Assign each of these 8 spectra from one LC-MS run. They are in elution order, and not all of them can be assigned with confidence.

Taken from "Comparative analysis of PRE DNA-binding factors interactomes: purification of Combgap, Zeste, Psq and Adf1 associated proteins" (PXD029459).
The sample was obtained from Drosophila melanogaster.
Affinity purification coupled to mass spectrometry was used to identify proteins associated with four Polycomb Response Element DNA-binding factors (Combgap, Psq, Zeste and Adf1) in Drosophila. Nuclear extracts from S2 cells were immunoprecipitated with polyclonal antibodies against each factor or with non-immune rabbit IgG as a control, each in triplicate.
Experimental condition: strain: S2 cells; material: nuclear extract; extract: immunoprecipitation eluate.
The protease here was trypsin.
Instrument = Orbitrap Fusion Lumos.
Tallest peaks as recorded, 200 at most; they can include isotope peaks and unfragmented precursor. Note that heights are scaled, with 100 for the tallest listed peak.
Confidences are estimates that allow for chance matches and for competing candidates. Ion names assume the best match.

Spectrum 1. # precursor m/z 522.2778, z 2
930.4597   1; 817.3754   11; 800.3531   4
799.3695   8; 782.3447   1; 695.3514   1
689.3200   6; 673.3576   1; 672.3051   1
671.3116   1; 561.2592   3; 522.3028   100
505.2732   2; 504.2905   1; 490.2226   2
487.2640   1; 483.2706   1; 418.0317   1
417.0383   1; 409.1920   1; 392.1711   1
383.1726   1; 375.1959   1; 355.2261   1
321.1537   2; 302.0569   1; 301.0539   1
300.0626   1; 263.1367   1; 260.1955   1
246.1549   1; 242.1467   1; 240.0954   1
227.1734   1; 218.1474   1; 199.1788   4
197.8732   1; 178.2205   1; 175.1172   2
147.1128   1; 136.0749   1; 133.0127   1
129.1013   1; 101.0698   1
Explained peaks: 175.1172 = y1 +R | 246.1549 = y2 +A | 375.1959 = y3 +E | 490.2226 = y4 +N[Deamidated] | 561.2592 = y5 +A | 689.3200 = y6 +Q | 817.3754 = y7 +Q | 409.1920 = y7(2+) | 930.4597 = y8 +I | 227.1734 = b2 +LI | 671.3116 = y6-H2O | 799.3695 = y7-H2O | 800.3531 = y7-NH3 | 199.1788 = a2 | 242.1467 = internal-IQ | 101.0698 = imm. Q
Proposed sequence: LIQQAN[Deamidated]EAR
Confidence: 99%
Other candidates: none found

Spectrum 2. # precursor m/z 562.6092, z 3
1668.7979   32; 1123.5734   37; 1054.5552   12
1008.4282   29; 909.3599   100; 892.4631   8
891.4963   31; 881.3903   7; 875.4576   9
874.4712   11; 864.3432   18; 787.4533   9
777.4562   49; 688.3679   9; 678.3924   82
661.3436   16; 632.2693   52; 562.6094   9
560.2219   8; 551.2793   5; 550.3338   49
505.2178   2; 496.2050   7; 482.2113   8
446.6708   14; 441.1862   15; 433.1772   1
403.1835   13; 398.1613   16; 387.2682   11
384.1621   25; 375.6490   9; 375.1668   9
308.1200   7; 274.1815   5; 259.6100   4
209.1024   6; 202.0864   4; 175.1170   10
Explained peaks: 175.1170 = y1 +R | 274.1815 = y2 +V | 387.2682 = y3 +L | 550.3338 = y4 +Y | 678.3924 = y5 +Q | 777.4562 = y6 +V | 891.4963 = y7 +N | 1054.5552 = y8 +Y | 209.1024 = b2 +HA | 403.1835 = b4 +GH | 259.6100 = b5(2+) +N[Deamidated] | 398.1613 = b7(2+) +NY | 909.3599 = b8 +N | 1008.4282 = b9 +V | 874.4712 = y7-NH3 | 308.1200 = b6-NH3(2+) | 446.6708 = b8-NH3(2+) | 496.2050 = b9-NH3(2+) | 562.6094 = parent(3+)
Proposed sequence: HAGHN[Deamidated]NYNVQYLVR
Confidence: 75%
Other candidates: HAGHNN[Deamidated]YNVQYLVR, 20%
The fragments leave the site open.

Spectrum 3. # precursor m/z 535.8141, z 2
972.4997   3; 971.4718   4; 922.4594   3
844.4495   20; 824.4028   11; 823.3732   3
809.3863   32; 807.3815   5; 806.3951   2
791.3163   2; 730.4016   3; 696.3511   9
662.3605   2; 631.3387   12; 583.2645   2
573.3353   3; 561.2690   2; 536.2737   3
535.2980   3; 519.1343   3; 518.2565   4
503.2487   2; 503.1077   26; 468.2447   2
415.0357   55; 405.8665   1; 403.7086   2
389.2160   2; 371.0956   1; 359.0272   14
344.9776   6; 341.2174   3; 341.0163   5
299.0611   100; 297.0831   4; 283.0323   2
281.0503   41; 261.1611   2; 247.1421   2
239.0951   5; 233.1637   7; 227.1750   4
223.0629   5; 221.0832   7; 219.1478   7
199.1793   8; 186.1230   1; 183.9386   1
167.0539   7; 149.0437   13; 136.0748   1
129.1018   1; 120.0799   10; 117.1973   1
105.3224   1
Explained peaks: 389.2160 = y3 +NQK | 518.2565 = y4 +E | 631.3387 = y5 +L | 730.4016 = y6 +V | 844.4495 = y7 +N | 227.1750 = b2 +LL | 341.2174 = b3 +N | 129.1018 = y1-H2O | 199.1793 = a2
Proposed sequence: LLNVLENQK
Confidence: 85%
Other candidates: anything else, 15%

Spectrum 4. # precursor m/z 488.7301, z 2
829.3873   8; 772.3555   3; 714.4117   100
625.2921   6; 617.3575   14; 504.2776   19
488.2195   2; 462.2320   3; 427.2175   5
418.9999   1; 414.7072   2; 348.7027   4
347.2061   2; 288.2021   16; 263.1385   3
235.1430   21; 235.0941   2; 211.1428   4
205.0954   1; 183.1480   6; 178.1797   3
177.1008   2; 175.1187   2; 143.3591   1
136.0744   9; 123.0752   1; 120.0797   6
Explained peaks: 175.1187 = y1 +R | 347.2061 = y3 +TA | 462.2320 = y4 +D | 625.2921 = y5 +Y | 772.3555 = y6 +F | 829.3873 = y7 +G | 205.0954 = b2 +FG | 177.1008 = a2 | 120.0797 = imm. F | 136.0744 = imm. Y
Proposed sequence: FGFYDTAR
Confidence: 95%
Other candidates: none found

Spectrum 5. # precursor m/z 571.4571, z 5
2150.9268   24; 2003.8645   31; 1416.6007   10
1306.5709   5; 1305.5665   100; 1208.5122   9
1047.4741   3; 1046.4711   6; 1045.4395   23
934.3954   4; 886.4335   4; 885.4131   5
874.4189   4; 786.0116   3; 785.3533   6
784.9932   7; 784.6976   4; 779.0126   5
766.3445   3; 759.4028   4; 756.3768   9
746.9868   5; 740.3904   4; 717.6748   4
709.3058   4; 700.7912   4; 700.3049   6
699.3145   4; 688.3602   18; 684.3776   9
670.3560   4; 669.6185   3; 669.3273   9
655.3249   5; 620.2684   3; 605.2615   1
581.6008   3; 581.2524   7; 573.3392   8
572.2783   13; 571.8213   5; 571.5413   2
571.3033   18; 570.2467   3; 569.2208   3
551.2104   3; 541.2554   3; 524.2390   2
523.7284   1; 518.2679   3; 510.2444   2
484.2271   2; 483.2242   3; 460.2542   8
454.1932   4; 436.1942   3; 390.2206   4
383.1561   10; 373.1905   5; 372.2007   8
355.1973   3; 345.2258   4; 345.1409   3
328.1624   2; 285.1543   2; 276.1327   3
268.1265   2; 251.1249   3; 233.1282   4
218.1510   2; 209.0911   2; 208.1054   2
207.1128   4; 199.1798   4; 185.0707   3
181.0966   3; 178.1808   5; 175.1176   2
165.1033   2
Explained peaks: 218.1510 = y2 +AK | 518.2679 = y4 +YH | 655.3249 = y5 +H | 328.1624 = y5(2+) | 756.3768 = y6 +T | 885.4131 = y7 +E | 1045.4395 = y8 +C[Carbamidomethyl] | 1208.5122 = y9 +Y | 1305.5665 = y10 +P | 581.2524 = y14(3+) | 2003.8645 = y16 +FD | 2150.9268 = y17 +F | 373.1905 = b3 +QPF | 779.0126 = b20(3+) | 251.1249 = y4-NH3(2+) | 208.1054 = b2-H2O | 209.0911 = b2-NH3 | 483.2242 = b4-H2O | 1416.6007 = b13-H2O | 709.3058 = b13-NH3(2+) | 276.1327 = internal-FQ | 484.2271 = b4-H2O M+1 | 1306.5709 = y10 M+1
Proposed sequence: QPFQGGSFFDHEGLPYC[Carbamidomethyl]ETHYHAK selected as M+1
Confidence: 99%
Other candidates: none found

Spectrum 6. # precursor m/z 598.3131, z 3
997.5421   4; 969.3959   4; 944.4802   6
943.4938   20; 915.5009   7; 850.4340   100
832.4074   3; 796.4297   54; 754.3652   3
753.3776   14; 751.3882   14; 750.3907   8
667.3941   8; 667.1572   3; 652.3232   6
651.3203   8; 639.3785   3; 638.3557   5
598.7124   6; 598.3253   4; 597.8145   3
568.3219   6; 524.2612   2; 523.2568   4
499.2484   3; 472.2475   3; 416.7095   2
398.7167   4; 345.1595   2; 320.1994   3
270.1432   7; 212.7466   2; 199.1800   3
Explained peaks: 638.3557 = y6 | 753.3776 = y7 +N[Deamidated] | 850.4340 = y8 +P | 499.2484 = y9(2+) +F | 568.3219 = b5 | 667.3941 = b6 +V | 796.4297 = b7 +E | 398.7167 = b7(2+) | 943.4938 = b8 +F | 472.2475 = b8(2+) | 750.3907 = b14(2+) | 832.4074 = y8-H2O | 416.7095 = y8-H2O(2+) | 915.5009 = a8
Proposed sequence: SLRPNVEFPN[Deamidated]GSVTFK
Confidence: 90%
Other candidates: none found

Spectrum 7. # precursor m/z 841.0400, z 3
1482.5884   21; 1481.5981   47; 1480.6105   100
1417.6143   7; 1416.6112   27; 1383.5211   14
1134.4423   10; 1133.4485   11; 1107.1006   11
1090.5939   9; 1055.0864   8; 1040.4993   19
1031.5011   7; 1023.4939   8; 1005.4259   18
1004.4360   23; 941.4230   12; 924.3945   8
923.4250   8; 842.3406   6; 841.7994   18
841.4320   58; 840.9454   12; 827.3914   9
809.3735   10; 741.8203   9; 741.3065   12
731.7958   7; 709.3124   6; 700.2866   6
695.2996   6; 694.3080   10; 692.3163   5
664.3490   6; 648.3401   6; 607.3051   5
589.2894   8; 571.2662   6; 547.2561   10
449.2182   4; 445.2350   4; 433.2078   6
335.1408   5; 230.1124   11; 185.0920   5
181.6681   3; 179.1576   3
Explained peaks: 433.2078 = y4 | 547.2561 = y5 +N | 694.3080 = y6 +F | 1133.4485 = y9 +EYM[Oxidation] | 1383.5211 = y11 +SY | 1480.6105 = y12 +P | 230.1124 = b2 +TQ | 607.3051 = b5 +YTL | 827.3914 = b7 +GY | 941.4230 = b8 +N | 1040.4993 = b9 +V | 731.7958 = y12-H2O(2+) | 1005.4259 = y17-NH3(2+) | 589.2894 = b5-H2O | 809.3735 = b7-H2O | 923.4250 = b8-H2O | 924.3945 = b8-NH3 | 1023.4939 = b9-NH3 | 185.0920 = internal-PS | 1134.4423 = y9 M+1
Proposed sequence: TQYTLGYNVPSYEYM[Oxidation]FNDGNK selected as M+1
Confidence: 90%
Other candidates: none found

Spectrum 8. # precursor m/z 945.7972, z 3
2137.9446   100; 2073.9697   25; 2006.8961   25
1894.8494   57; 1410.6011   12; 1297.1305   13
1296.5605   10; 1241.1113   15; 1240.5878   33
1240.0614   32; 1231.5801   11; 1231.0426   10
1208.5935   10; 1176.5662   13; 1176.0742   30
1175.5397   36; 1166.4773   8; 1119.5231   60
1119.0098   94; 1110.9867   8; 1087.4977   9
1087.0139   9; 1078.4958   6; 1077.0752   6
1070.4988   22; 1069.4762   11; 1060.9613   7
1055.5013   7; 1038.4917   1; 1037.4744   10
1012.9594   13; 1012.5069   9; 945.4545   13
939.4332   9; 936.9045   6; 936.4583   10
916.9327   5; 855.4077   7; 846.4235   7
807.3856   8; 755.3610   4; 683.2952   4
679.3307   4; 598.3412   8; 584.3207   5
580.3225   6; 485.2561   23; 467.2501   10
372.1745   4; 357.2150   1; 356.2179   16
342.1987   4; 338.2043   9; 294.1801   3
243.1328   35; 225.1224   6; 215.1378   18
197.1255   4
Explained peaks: 294.1801 = y2 +FK | 1410.6011 = y11 | 755.3610 = y12(2+) +V | 855.4077 = y14(2+) +SI | 2137.9446 = y18 | 1069.4762 = y18(2+) | 1119.0098 = y19(2+) +V | 1175.5397 = y20(2+) +I | 1240.0614 = y21(2+) +E | 243.1328 = b2 +EL | 356.2179 = b3 +I | 485.2561 = b4 +E | 598.3412 = b5 +I | 939.4332 = y16-H2O(2+) | 2006.8961 = y17-NH3 | 2073.9697 = y18-CH4SO | 1060.9613 = y18-NH3(2+) | 1087.0139 = y19-CH4SO(2+) | 1231.5801 = y21-NH3(2+) | 225.1224 = b2-H2O | 338.2043 = b3-H2O | 467.2501 = b4-H2O | 580.3225 = b5-H2O | 215.1378 = a2 | 945.4545 = parent(3+) | 342.1987 = internal-EIV
Proposed sequence: ELIEIVNQGESIVHDTETKM[Oxidation]EEFK selected as M+1
Confidence: 90%
Other candidates: none found